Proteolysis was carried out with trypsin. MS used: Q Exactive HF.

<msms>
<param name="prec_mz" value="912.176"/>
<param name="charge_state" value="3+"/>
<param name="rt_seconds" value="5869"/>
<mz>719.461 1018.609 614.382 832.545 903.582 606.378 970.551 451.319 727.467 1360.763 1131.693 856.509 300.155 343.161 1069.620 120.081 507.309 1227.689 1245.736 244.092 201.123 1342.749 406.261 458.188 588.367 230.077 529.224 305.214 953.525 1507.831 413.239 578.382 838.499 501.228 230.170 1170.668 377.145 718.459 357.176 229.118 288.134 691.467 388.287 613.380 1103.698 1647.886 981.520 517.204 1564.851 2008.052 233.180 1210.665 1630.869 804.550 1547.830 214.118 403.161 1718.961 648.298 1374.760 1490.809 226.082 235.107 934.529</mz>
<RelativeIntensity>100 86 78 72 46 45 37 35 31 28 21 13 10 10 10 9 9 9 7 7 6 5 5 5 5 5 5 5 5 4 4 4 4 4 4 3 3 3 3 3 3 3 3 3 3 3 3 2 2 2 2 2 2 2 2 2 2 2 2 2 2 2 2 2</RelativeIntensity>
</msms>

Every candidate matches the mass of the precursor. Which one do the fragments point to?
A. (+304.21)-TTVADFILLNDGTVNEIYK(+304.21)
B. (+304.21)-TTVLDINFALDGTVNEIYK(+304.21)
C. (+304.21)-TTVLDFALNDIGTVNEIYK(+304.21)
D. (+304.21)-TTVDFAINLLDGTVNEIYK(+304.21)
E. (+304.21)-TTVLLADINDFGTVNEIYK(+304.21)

Answer: E

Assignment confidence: 99%
Matched peaks:
719.461 b4
1018.609 b7
614.382 y2
832.545 b5
903.582 b6
606.378 b3
970.551 y5
451.319 y1
727.467 y3
1360.763 b10
1131.693 b8
856.509 y4
300.155 int LAD
343.161 int DIN
1069.620 y6
120.081 imm(F)
507.309 b2
1227.689 y8
1245.736 b9
244.092 int NE
201.123 int TV
1342.749 b10-H2O
406.261 b1
458.188 int DIND
588.367 b3-H2O
230.077 int ND
305.214 tag ion
953.525 y5-NH3
1507.831 b11
413.239 int LLAD
578.382 a3
838.499 y4-H2O
1170.668 y7
377.145 int NDF
357.176 int NEI
229.118 int DI
691.467 a4
1103.698 a8
1647.886 b13-H2O
1564.851 b12
2008.052 b16
1210.665 y8-NH3
804.550 a5
1547.830 b12-NH3
214.118 int VN
1374.760 y9
1490.809 b11-NH3
226.082 int NE-H2O